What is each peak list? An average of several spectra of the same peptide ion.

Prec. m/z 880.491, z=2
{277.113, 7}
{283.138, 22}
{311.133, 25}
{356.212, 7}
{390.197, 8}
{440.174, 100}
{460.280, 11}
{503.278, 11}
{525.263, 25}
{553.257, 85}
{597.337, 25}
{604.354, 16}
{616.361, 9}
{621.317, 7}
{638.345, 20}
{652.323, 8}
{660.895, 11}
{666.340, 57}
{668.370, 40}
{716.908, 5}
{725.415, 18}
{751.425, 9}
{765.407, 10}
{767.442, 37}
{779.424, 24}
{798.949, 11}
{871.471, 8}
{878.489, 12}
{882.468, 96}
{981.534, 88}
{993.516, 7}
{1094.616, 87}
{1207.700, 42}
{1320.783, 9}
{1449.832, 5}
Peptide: YFEIILVDVAHTAIR
Estimated confidence: 0.99
Close rivals: nothing close
Molecular formula: C83H130N20O22
Monoisotopic mass: 1758.9669 Da
Bonds covered: 11 of 14
Order not fixed by the main ion series: T12-R15
Labelled peaks: [(277.113, "internal FE"), (283.138, "a2"), (311.133, "b2"), (356.212, "internal EII"), (390.197, "internal FEI"), (440.174, "b3"), (460.280, "y4"), (503.278, "internal FEII"), (525.263, "a4"), (553.257, "b4"), (597.337, "y5"), (604.354, "y11++"), (638.345, "a5"), (660.895, "y12++"), (666.340, "b5"), (668.370, "y6"), (716.908, "y13-NH3++"), (725.415, "y13++"), (751.425, "a6"), (767.442, "y7"), (779.424, "b6"), (798.949, "y14++"), (871.471, "precursor-H2O++"), (878.489, "b7"), (882.468, "y8"), (981.534, "y9"), (993.516, "b8"), (1094.616, "y10"), (1207.700, "y11"), (1320.783, "y12"), (1449.832, "y13")]

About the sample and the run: Source organism: Zea mays. Fragmentation technique: CID.